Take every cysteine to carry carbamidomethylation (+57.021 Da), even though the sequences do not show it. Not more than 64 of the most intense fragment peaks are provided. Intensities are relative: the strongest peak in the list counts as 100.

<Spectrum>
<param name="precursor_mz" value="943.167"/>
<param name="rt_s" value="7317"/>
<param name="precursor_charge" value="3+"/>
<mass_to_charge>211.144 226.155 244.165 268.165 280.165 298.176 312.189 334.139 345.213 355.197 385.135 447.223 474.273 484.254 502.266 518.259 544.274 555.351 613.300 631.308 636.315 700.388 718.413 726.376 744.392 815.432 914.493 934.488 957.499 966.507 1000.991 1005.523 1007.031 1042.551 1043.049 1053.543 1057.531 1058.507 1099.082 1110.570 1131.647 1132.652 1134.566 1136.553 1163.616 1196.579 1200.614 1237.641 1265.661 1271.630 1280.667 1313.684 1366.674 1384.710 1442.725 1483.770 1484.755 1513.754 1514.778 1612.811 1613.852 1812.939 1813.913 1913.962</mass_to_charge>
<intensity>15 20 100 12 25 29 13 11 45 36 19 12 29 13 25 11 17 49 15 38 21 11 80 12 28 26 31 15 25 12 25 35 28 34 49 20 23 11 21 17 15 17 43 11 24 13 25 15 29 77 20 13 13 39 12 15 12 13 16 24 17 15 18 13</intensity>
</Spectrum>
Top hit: SPLGFELAVTSIEVIHEATDYPITPK (confidence 0.99)
PTMs: none
Chemical formula: C130H203N29O41
Calculated mass: 2826.4691 Da
Share of listed intensity explained: 76%
Backbone bonds with an ion: 19 of 25
Protein's organism: Bacillus atrophaeus
Residues the ladder does not order: S1-L3, S11-I12, T19-D20, P22-I23, P25-K26
What each peak is:
| m/z | ion |
|---|---|
| 211.144 | int PL |
| 226.155 | y2-H2O |
| 244.165 | y2 |
| 268.165 | int PLG |
| 280.165 | b3-H2O |
| 298.176 | b3 |
| 312.189 | int PIT |
| 334.139 | int GFE |
| 345.213 | y3 |
| 355.197 | b4 |
| 447.223 | int LGFE |
| 474.273 | a5 |
| 484.254 | b5-H2O |
| 502.266 | b5 |
| 544.274 | int PLGFE |
| 555.351 | y5 |
| 613.300 | b6-H2O |
| 631.308 | b6 |
| 636.315 | y11++ |
| 718.413 | y6 |
| 726.376 | b7-H2O |
| 744.392 | b7 |
| 815.432 | b8 |
| 914.493 | b9 |
| 934.488 | y8 |
| 957.499 | y17++ |
| 1005.523 | y9 |
| 1007.031 | y18++ |
| 1042.551 | y19++ |
| 1043.049 | y19++ 13C |
| 1099.082 | y20++ |
| 1134.566 | y10 |
| 1163.616 | y21++ |
| 1265.661 | y23++ |
| 1271.630 | y11 |
| 1313.684 | y24-NH3++ |
| 1384.710 | y12 |
| 1483.770 | y13 |
| 1612.811 | y14 |
| 1812.939 | y16 |

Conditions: This sample is of Bacillus atrophaeus ATCC 9372 origin. Spore proteins briefly migrated on SDS-PAGE, excised as a single band, trypsin digested, and analysed by LC-MS/MS on a Q Exactive HF. The sample: strain: ATCC 9372; material: spores; extract: SDS-PAGE single band, trypsin digest. Proteolytic enzyme: trypsin. Analysis was carried out on Q Exactive HF.